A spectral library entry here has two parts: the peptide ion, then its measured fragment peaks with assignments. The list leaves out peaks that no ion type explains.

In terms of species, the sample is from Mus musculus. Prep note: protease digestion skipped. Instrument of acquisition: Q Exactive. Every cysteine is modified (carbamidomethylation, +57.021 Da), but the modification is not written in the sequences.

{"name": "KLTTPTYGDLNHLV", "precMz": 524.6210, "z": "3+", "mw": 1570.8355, "mz_values": [767.399, 750.379, 710.384, 642.383, 624.372, 482.269, 480.222, 444.282, 426.269, 368.228, 365.191, 343.235, 298.179, 252.109, 251.149, 242.187, 229.119, 223.156, 215.139, 201.123, 199.108, 197.128, 181.097, 171.113, 136.075, 118.087, 110.072], "intensity_values": [118, 24, 45, 136, 149, 49, 23, 139, 63, 86, 100, 25, 35, 81, 61, 29, 26, 28, 52, 62, 50, 54, 35, 61, 999, 32, 228], "ion": ["y(7)", "y(7)-NH3", "y(6)", "b(6)", "b(6)-H2O", "y(4)", "internal-DLNH", "b(4)", "b(4)-H2O", "y(3)", "internal-LNH", "b(3)", "y(5)++", "internal-NH", "internal-HL", "b(2)", "internal-DL", "internal-HL-CO", "internal-LT", "internal-DL-CO", "internal-TP", "internal-LT-H2O", "internal-TP-H2O", "internal-TP-CO", "Imm-Y", "y(1)", "Imm-H"]}
Estimated confidence: confident, 99%